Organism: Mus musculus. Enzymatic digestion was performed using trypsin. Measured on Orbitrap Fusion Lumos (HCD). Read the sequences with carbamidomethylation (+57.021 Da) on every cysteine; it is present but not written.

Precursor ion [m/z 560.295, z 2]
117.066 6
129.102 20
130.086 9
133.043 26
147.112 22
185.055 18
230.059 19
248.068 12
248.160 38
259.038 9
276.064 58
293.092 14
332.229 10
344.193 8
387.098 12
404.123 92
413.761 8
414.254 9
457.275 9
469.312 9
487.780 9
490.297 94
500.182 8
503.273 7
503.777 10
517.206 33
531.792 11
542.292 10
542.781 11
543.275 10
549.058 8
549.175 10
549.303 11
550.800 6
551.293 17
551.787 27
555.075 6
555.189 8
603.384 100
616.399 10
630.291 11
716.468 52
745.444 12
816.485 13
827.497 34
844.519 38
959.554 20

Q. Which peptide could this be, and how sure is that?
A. CDQLIK[+114.0429]TK - very high, 99%

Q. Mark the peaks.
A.
129.102 y1-H2O
130.086 y1-NH3
133.043 a1
147.112 y1
248.068 a2
248.160 y2
276.064 b2
344.193 int. K[+114.0429]T
387.098 b3-NH3
404.123 b3
413.761 y6-H2O²⁺
414.254 y6-NH3²⁺
457.275 int. IK[+114.0429]T
469.312 int. LIK[+114.0429]
490.297 y3
500.182 b4-NH3
517.206 b4
551.293 prec-H2O²⁺
551.787 prec-NH3²⁺
603.384 y4
630.291 b5
716.468 y5
827.497 y6-NH3
844.519 y6
959.554 y7

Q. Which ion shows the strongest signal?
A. Identity of m/z 603.384: y4 - the last 4 residues (IKTK), charge 1+.